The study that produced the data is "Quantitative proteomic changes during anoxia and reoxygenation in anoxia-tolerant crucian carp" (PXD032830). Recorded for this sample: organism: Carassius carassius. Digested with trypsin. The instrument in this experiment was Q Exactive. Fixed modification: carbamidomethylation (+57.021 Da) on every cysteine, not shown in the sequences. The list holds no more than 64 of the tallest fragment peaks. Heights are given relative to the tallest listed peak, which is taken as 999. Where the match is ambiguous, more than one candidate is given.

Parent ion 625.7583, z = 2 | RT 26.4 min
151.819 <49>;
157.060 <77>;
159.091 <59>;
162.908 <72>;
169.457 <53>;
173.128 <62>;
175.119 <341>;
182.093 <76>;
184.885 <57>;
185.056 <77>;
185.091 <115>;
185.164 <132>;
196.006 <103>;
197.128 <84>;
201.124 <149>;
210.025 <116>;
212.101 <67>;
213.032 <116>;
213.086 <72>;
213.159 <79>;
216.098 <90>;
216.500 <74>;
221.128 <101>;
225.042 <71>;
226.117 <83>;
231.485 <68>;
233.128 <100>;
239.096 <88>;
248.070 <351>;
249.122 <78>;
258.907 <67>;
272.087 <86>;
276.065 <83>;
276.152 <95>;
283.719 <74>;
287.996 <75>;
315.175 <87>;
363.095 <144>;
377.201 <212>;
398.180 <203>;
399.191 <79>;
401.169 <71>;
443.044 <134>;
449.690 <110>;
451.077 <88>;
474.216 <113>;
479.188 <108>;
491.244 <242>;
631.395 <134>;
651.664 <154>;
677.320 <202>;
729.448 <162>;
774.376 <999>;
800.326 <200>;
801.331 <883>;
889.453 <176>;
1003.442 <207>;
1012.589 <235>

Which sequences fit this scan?
#1 SCDNPWNTEK (confident, 99%)

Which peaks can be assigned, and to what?
- y2, 276.152
- y3, 377.201
- y4, 491.244
- y5, 677.320
- y6, 774.376
- y8, 1003.442
- b2, 248.070
- b3, 363.095
- y4-NH3, 474.216
- NPW internal, 398.180
- imm W, 159.091

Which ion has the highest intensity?
The peak at m/z 774.376 belongs to y6, i.e. the last 6 residues (PWNTEK), charge 1+.